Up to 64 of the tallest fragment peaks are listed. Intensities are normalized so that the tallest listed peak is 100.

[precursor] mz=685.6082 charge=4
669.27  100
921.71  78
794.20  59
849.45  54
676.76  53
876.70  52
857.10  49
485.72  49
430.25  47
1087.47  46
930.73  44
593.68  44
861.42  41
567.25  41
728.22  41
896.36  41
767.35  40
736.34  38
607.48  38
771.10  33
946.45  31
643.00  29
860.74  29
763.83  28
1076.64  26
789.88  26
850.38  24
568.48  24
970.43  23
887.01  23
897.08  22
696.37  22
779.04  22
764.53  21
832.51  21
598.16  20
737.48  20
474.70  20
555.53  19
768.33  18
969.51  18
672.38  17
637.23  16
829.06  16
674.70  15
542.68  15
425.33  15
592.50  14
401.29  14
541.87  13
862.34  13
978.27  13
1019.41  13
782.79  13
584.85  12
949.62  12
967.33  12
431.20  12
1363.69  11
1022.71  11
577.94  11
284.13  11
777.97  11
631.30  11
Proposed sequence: [TMT6plex]-EDYVLVAGHYPIWSIAEHGPTR, 99%
Chemical formula: C124[13C]4H188N31[15N]O35; Precursor error: +0.6 ppm; Intensity explained: 49%; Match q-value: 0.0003; Neutral mass: 2738.404 Da; Order not shown by the fragments: E1-Y3, P11-I12, P20-R22
Fragment ions:
284.13 y5^2
425.33 b5^2
430.25 y4
431.20 y4 iso1
555.53 y14^3
567.25 y5
607.48 b9^2
631.30 y17^3
637.23 b3
696.37 y6
736.34 b4
763.83 y13^2
767.35 y7
768.33 y7 iso1
771.10 b18^3
789.88 b19^3
794.20 b12^2
832.51 y14^2
849.45 b5
850.38 b5 iso1
861.42 y15^2
887.01 b13^2
896.36 y16^2
930.73 b14^2
946.45 y17^2
967.33 y9
1019.41 b7
1022.71 b16^2
1076.64 b8
1087.47 b17^2
1363.69 y12

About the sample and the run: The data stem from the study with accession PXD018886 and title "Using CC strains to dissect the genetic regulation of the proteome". Species sampled: Mus musculus. Sample details: material: liver; strain: Collaborative Cross inbred strains (mixed); mixed: 10 Collaborative Cross mice of both sexes plus pooled reference channel. The protein sample was treated with trypsin for digestion. Note that the data were acquired on Orbitrap Fusion Lumos with CID fragmentation. Expect fragment mass errors of up to 0.5 m/z.